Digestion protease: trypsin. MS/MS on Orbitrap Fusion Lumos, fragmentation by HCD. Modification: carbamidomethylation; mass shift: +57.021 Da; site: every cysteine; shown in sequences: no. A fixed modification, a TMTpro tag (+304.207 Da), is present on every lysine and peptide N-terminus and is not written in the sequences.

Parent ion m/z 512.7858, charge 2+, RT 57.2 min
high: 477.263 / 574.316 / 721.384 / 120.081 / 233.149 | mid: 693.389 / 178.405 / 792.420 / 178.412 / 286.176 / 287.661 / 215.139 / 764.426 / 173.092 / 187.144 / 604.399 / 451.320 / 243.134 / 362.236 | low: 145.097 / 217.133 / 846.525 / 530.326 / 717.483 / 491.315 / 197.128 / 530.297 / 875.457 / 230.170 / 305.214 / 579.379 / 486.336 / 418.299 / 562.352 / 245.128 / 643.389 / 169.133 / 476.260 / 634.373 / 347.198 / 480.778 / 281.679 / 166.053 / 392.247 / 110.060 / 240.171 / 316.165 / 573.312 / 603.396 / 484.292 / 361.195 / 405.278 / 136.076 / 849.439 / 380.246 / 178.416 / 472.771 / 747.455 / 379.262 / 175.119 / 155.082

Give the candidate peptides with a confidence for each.
GDPFATL
Probability correct: 95%

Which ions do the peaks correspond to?
imm. F: 120.081
int AT-CO: 145.097
int AT-H2O: 155.082
int AT: 173.092
y2-H2O: 215.139
int PF-CO: 217.133
y2: 233.149
int PF: 245.128
y3-H2O: 286.176
whole tag: 305.214
int PFA: 316.165
b1: 362.236
b2: 477.263
y5-H2O: 530.297
b3: 574.316
a4: 693.389
b4: 721.384
a5: 764.426
b5: 792.420
b6-H2O: 875.457

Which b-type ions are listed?
b1, b2, b3, b4 and b5.

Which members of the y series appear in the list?
y2.

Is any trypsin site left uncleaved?
No, none.

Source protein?
N-terminal kinase-like protein (SCYL1, Q96KG9), residues 736 to 742.